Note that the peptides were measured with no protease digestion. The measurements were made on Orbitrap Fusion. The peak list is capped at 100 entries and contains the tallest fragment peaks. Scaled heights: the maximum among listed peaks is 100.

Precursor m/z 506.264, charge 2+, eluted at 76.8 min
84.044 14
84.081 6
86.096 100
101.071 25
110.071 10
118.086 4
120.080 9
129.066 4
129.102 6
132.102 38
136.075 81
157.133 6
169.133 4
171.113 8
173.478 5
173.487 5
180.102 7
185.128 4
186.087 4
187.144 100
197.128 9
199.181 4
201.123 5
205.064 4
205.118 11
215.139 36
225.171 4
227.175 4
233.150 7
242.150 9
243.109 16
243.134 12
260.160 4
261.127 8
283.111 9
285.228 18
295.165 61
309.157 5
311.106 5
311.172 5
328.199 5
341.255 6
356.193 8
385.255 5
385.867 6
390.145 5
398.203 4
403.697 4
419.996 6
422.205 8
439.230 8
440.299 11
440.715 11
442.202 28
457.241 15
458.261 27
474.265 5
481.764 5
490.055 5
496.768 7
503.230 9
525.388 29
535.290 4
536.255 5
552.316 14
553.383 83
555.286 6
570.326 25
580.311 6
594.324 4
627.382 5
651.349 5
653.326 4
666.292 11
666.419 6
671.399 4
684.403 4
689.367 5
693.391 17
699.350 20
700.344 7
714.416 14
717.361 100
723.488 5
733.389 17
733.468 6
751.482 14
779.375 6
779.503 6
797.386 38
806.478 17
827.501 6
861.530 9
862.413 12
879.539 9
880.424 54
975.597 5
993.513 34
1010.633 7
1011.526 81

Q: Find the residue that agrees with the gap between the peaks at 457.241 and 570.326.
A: A gap of 113.085 fits leucine or isoleucine (L/I), residue mass 113.084.

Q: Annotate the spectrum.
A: 132.102 y1 +L | 295.165 y2 +Y | 442.202 y3 +M[+15.9949] | 555.286 y4 +I | 797.386 y7 +GGQ | 215.139 b2 +TI | 457.241 b5 +GGQ | 570.326 b6 +I | 717.361 b7 +M[+15.9949] | 880.424 b8 +Y | 733.389 y7-CH4SO | 197.128 b2-H2O | 311.172 b4-H2O | 439.230 b5-H2O | 552.316 b6-H2O | 699.350 b7-H2O | 862.413 b8-H2O | 187.144 a2 | 689.367 a7 | 474.265 p-CH4SO++ | 171.113 int IG | 186.087 int GQ | 242.150 int QI | 243.109 int GGQ | 261.127 int IM[+15.9949] | 283.111 int M[+15.9949]Y-CO | 311.106 int M[+15.9949]Y | 356.193 int IGGQ | 84.044 imm Q-NH3 | 86.096 imm L/I | 101.071 imm Q | 136.075 imm Y

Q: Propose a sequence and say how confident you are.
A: TIGGQIM[+15.9949]YL
How sure: high, 99%
Not ruled out: -

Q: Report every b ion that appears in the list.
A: b2, b5, b6, b7 and b8.

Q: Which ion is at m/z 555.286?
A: m/z 555.286 corresponds to y4, i.e. the last 4 residues (IMYL), charge 1+.